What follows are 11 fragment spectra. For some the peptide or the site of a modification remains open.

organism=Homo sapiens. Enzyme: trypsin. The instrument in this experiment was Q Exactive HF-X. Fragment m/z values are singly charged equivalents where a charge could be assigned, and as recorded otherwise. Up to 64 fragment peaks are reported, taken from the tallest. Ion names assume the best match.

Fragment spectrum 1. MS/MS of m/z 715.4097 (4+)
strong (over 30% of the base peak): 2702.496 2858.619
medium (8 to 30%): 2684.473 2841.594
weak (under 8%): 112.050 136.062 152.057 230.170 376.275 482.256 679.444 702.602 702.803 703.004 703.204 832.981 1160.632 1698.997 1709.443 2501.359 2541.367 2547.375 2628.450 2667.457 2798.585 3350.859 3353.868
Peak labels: y1 = 376.28, y3 = 679.44, y10 = 1699.00, b6 = 1160.63, precursor = 2858.62, intact tag = 230.17
Peptide call: (+229.16)-SQNK(+229.16)EDYAGLK(+229.16)EEFRK(+229.16)
Probability: 60%
Could also be: none of these 40%
Precursor neutral mass: 2857.610 Da

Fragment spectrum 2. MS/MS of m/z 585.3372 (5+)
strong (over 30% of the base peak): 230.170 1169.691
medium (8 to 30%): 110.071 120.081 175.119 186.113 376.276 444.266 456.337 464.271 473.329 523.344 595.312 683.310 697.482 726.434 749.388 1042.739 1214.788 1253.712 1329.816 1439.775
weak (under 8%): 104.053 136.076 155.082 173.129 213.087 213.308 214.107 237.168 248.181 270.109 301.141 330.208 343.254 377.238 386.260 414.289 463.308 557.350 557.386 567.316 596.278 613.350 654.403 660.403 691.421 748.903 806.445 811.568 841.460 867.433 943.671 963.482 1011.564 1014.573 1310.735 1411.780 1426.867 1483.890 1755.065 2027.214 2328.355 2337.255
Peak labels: y1 = 376.28, y2 = 473.33, y2++ = 237.17, y4 = 943.67, y5 = 1042.74, y7 = 1214.79, y8 = 1329.82, y9 = 1426.87, y10 = 1483.89, y13 = 2027.21, y16 = 2328.36, b1 = 377.24, b2 = 464.27, b3 = 595.31, b5 = 749.39, b7 = 1253.71, b8 = 1310.74, b9 = 1439.78, b10++ = 748.90, b16 = 2337.26, a3 = 567.32, a9 = 1411.78, int GPD = 270.11, int PDGDVK(+229.16) = 841.46, imm M = 104.05, imm F = 120.08, intact tag = 230.17
Peptide call: (+229.16)-FSMPGFK(+229.16)GEGPDGDVK(+229.16)LPK(+229.16)
Probability: 99%
Could also be: -
Elemental formula: C123[13C]16H220N26[15N]4O35S
Error: -0.0 ppm
Organism: Homo sapiens
Precursor neutral mass: 2921.650 Da

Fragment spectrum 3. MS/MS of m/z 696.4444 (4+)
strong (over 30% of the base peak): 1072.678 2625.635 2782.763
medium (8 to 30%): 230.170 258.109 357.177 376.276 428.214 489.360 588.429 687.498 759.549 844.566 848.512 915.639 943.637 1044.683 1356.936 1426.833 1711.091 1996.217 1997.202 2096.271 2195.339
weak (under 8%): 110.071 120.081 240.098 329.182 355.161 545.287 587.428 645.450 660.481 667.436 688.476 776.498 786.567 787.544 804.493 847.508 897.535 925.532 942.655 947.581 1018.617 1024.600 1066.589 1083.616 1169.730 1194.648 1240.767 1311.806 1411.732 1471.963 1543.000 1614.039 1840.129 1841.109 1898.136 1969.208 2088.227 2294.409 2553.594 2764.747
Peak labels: y1 = 376.28, y2 = 489.36, y3 = 588.43, y4 = 687.50, y5 = 786.57, y7 = 942.66, y9 = 1356.94, y10 = 1471.96, y11 = 1543.00, y12 = 1614.04, y13 = 1711.09, y14 = 1840.13, y16 = 1996.22, b1 = 587.43, b2 = 688.48, b3 = 787.54, b4 = 844.57, b5 = 943.64, b6 = 1072.68, b7 = 1169.73, b8 = 1240.77, b9 = 1311.81, b10 = 1426.83, b12 = 1841.11, b13 = 1898.14, b14 = 1997.20, b15 = 2096.27, b16 = 2195.34, b17 = 2294.41, a2 = 660.48, a3 = 759.55, a5 = 915.64, a6 = 1044.68, a14 = 1969.21, precursor = 2782.76, int AAD = 258.11, int PAAD = 355.16, intact tag = 230.17
Peptide call: (+229.16)-K(+229.16)TVGVEPAADGK(+229.16)GVVVVIK(+229.16)
Probability: 99%
Could also be: -
Elemental formula: C116[13C]16H228N26[15N]4O33
Error: -0.7 ppm
Organism: Homo sapiens
Precursor neutral mass: 2781.748 Da

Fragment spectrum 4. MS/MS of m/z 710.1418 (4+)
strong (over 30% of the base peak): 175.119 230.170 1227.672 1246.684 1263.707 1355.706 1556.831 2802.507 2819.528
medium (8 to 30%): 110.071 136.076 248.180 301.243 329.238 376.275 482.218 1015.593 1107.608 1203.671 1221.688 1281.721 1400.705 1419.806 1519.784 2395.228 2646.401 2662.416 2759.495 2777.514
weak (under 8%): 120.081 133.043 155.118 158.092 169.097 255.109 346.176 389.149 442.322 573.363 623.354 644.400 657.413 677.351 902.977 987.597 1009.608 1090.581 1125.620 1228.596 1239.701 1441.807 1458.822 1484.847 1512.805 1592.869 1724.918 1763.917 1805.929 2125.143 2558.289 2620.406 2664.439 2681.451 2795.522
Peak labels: y1 = 175.12, y11 = 1281.72, b1 = 329.24, b2 = 442.32, b3 = 573.36, b4 = 644.40, b7 = 1015.59, b9 = 1227.67, b11 = 1441.81, b12 = 1556.83, b14 = 1724.92, b17 = 2125.14, y1-NH3 = 158.09, y11-H2O = 1263.71, y14-H2O = 1592.87, y16-NH3 = 1805.93, y16-H2O++ = 902.98, b22-NH3 = 2646.40, a1 = 301.24, a7 = 987.60, intact tag = 230.17
Peptide call: (+229.16)-VLMATNRPDTLDPALMRPGRLDR
Probability: 99%
Could also be: -
Elemental formula: C118[13C]4H210N37[15N]O35S2
Error: +0.5 ppm
Organism: Homo sapiens
Precursor neutral mass: 2836.538 Da

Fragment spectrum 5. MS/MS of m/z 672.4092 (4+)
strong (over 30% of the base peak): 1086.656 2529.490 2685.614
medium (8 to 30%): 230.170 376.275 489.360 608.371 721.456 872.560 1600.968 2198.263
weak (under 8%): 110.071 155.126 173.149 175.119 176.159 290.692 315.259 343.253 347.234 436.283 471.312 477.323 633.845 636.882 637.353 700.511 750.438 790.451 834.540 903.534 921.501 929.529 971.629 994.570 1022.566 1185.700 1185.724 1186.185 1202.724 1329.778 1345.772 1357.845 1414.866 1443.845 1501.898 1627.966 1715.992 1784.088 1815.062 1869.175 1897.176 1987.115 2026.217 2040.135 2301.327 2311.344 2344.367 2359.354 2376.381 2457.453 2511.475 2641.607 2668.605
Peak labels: y1 = 376.28, y2 = 489.36, y5 = 790.45, y6 = 903.53, y8 = 1357.85, y9 = 1414.87, y10 = 1501.90, y11 = 1600.97, y12 = 1715.99, y13 = 1815.06, y15 = 1987.12, y16 = 2344.37, b1 = 343.25, b2 = 700.51, b4 = 872.56, b5 = 971.63, b6 = 1086.66, b7 = 1185.72, b8++ = 636.88, b9 = 1329.78, b11 = 1784.09, b12 = 1897.18, b13 = 2026.22, b15 = 2198.26, b16 = 2311.34, a1 = 315.26, a12 = 1869.18, intact tag = 230.17
Peptide call: (+229.16)-LK(+229.16)GDVDVSGPK(+229.16)LEGDIK(+229.16)
Probability: 99%
Could also be: -
Elemental formula: C109[13C]16H212N24[15N]4O35
Error: -0.4 ppm
Organism: Homo sapiens
Precursor neutral mass: 2685.608 Da

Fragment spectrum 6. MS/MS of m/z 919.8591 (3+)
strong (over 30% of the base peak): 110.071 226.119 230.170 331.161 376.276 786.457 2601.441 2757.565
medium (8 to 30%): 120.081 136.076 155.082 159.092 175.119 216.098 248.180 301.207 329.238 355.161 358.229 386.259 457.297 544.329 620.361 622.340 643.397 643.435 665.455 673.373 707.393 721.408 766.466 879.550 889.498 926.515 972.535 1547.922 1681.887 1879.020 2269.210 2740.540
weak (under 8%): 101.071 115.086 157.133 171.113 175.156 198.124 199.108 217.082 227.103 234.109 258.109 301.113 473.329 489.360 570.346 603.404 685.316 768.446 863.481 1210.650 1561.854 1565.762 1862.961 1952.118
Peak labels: y1 = 376.28, y2 = 489.36, y3 = 603.40, y4 = 766.47, y5 = 879.55, y8 = 1210.65, y13 = 1952.12, b1 = 301.21, b2 = 358.23, b3 = 457.30, b4 = 544.33, b5 = 643.40, b7 = 863.48, b11 = 1547.92, b14 = 1879.02, b17 = 2269.21, precursor = 2757.57, imm Y = 136.08, intact tag = 230.17
Peptide call: (+229.16)-AGVSVYGIVK(+229.16)DSEDIYNLK(+229.16)
Probability: 99%
Could also be: -
Elemental formula: C117[13C]12H208N25[15N]3O37
Error: -0.5 ppm
Organism: Homo sapiens
Precursor neutral mass: 2756.555 Da

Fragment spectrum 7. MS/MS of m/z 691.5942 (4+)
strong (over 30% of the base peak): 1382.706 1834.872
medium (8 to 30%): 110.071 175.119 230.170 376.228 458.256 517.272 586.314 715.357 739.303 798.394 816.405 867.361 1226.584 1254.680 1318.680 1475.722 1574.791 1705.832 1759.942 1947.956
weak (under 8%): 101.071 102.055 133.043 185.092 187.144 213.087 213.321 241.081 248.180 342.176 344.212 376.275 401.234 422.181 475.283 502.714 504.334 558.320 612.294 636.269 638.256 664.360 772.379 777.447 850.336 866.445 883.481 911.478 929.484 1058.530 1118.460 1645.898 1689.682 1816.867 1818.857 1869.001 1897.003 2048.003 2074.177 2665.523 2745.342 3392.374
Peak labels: y1 = 175.12, y3 = 422.18, y5 = 638.26, y6 = 739.30, y7 = 867.36, y8++ = 502.71, y10 = 1118.46, y11 = 1475.72, y12 = 1574.79, y13 = 1705.83, y14 = 1834.87, y14+++ = 612.29, y15 = 1947.96, b1 = 344.21, b2 = 401.23, b3 = 458.26, b4 = 586.31, b5 = 715.36, b6 = 816.41, b7 = 929.48, b8 = 1058.53, b11 = 1645.90, b13 = 1759.94, b14 = 1897.00, y7-NH3 = 850.34, y14-H2O = 1816.87, b6-H2O = 798.39, b7-H2O = 911.48, a4 = 558.32, a14 = 1869.00, imm Q = 101.07, imm E = 102.06, imm H = 110.07, imm C(cam) = 133.04, intact tag = 230.17
Peptide call: (+229.16)-NGGQETIEMVK(+229.16)GGHQTSESC(+57.02)R
Probability: 99%
Could also be: -
Elemental formula: C106[13C]8H189N33[15N]2O40S2
Error: -0.2 ppm
Organism: Homo sapiens
Precursor neutral mass: 2762.348 Da

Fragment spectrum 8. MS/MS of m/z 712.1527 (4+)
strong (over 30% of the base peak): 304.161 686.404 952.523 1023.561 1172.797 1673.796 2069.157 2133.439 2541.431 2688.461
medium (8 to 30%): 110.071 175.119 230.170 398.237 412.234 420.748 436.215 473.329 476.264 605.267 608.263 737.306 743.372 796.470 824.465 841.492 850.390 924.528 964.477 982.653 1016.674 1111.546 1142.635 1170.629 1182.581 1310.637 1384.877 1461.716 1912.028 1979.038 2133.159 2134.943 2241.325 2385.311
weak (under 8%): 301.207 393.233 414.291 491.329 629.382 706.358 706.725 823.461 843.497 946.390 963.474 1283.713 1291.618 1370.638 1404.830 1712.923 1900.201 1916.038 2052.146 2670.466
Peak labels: y1 = 175.12, y2 = 304.16, y4 = 605.27, y7 = 946.39, y10 = 1461.72, y12 = 1673.80, b4 = 1172.80, b6 = 1384.88, b9 = 1900.20, b12 = 2241.33, intact tag = 230.17
Peptide call: (+229.16)-K(+229.16)IK(+229.16)DPDASK(+229.16)PEDWDER
Probability: 90%
Could also be: -
Elemental formula: C115[13C]16H209N27[15N]4O38
Error: +0.8 ppm
Organism: Homo sapiens
Precursor neutral mass: 2844.582 Da

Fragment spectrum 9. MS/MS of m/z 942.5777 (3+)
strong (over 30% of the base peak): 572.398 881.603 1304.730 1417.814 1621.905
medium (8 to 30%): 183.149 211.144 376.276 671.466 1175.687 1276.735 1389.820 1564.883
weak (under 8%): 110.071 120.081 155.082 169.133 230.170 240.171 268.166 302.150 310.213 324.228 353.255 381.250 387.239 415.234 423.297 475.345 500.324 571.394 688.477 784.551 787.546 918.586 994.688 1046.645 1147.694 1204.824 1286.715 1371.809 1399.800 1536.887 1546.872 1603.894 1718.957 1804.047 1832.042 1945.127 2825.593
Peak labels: y1 = 376.28, y2 = 475.35, y3 = 572.40, y4 = 671.47, y5 = 784.55, y6 = 881.60, y7 = 994.69, y9 = 1204.82, b2 = 688.48, b3 = 787.55, b4 = 918.59, b5 = 1046.65, b6 = 1175.69, b7 = 1304.73, b8 = 1417.81, b9 = 1564.88, b10 = 1621.91, b11 = 1718.96, b12 = 1832.04, b13 = 1945.13, b7-H2O = 1286.72, b8-H2O = 1399.80, b9-H2O = 1546.87, b10-H2O = 1603.89, a6 = 1147.69, a7 = 1276.74, a8 = 1389.82, a9 = 1536.89, a12 = 1804.05, int GP = 155.08, int PI-CO = 183.15, int PI = 211.14, int GPI = 268.17, int FGP = 302.15, int PIV = 310.21, int PIL = 324.23, int GPIL = 381.25, int IFGP = 415.23, int LPIV = 423.30, imm F = 120.08, intact tag = 230.17
Peptide call: (+229.16)-TK(+229.16)VMQEEIFGPILPIVPVK(+229.16)
Probability: 99%
Could also be: -
Elemental formula: C125[13C]12H228N25[15N]3O32S
Error: +0.1 ppm
Organism: Homo sapiens
Precursor neutral mass: 2824.711 Da

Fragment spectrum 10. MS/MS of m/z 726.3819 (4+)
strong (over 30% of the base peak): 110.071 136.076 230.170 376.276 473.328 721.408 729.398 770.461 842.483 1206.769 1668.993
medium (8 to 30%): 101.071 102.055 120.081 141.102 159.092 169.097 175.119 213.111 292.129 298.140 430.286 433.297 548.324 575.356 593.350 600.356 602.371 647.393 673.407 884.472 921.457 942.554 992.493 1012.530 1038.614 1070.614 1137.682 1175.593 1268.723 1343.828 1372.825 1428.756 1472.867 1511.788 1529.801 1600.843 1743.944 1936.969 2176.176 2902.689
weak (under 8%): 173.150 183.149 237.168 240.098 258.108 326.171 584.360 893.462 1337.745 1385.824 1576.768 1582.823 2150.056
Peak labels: y1 = 376.28, y2 = 473.33, y2++ = 237.17, y3 = 602.37, y4 = 673.41, y5 = 770.46, b2 = 430.29, b3 = 593.35, b4 = 721.41, b5 = 884.47, b6 = 1012.53, b7 = 1175.59, b10 = 1576.77, y3-H2O = 584.36, int PAE = 298.14, imm Q = 101.07, imm E = 102.06, imm Y = 136.08, imm W = 159.09, intact tag = 230.17
Peptide call: (+229.16)-TVYQYQYTNWSVEQLPAEPK(+229.16)
Probability: 99%
Could also be: -
Elemental formula: C129[13C]8H202N28[15N]2O39
Error: +1.0 ppm
Organism: Homo sapiens
Precursor neutral mass: 2901.498 Da

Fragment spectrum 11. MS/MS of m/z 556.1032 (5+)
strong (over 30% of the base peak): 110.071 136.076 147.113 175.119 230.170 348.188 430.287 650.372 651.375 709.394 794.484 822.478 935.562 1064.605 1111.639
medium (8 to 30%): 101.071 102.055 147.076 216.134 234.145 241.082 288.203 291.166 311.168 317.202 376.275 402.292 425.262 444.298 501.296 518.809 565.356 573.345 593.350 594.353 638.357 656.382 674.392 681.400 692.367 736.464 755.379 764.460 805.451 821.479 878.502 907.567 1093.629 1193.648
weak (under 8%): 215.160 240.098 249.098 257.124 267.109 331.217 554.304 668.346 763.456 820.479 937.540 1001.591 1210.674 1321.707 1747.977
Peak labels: y1 = 175.12, y2 = 288.20, y3 = 425.26, y4 = 554.30, y5 = 668.35, y6 = 755.38, b2 = 501.30, b3 = 638.36, b4 = 709.39, b5 = 822.48, b6 = 935.56, b7 = 1064.61, b8 = 1193.65, b9 = 1321.71, b3-NH3++ = 311.17, b4-NH3 = 692.37, b5-NH3 = 805.45, b11-H2O = 1747.98, a4 = 681.40, a5 = 794.48, a6 = 907.57, imm Q = 101.07, imm E = 102.06, imm H = 110.07, intact tag = 230.17
Peptide call: (+229.16)-RDHALLEEQSK(+229.16)QQSNEHLR
Probability: 99%
Could also be: -
Elemental formula: C111[13C]8H196N36[15N]2O38
Error: +0.5 ppm
Organism: Homo sapiens
Precursor neutral mass: 2775.480 Da